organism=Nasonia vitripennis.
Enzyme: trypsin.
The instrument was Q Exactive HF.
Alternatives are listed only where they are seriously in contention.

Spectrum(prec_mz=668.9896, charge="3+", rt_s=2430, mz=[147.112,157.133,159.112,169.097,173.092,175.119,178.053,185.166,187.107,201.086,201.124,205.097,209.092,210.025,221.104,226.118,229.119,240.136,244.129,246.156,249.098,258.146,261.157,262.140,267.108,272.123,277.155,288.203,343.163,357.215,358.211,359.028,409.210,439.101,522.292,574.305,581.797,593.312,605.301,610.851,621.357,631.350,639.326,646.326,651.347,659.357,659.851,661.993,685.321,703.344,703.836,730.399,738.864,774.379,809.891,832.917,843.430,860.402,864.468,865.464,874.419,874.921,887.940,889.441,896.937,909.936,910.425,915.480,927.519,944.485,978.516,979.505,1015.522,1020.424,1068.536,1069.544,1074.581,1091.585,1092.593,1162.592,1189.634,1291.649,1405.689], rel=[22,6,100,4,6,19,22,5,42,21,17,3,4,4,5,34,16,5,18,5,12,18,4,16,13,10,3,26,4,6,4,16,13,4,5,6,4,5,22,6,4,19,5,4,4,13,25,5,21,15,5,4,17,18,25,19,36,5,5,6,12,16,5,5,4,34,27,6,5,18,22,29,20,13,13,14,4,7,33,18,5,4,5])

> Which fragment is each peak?
- y1 +R, 175.119
- y2 +A, 246.156
- y5 +KQE, 631.350
- y7 +PD, 843.430
- y8 +T, 944.485
- y9 +A, 1015.522
- y10 +F, 1162.592
- y10++, 581.797
- y11 +E, 1291.649
- y11++, 646.326
- y12 +N, 1405.689
- y12++, 703.344
- y13++ +A, 738.864
- y14++ +A, 774.379
- y15++ +A, 809.891
- y16++ +E, 874.419
- y17++ +A, 909.936
- b2 +SV, 187.107
- b3 +A, 258.146
- b2-H2O, 169.097
- b3-H2O, 240.136
- a2, 159.112
- internal-AEA, 272.123
- internal-AEAA, 343.163
- y16++ isotope, 874.921

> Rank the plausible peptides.
* SVAEAAANEFATPDKQEAR - 0.99

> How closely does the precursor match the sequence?
Theory gives m/z 668.9922; the error is then -3.9 ppm.

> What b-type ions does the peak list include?
b2 and b3.

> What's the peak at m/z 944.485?
m/z 944.485, ion y8, the last 8 residues (TPDKQEAR), charge 1+.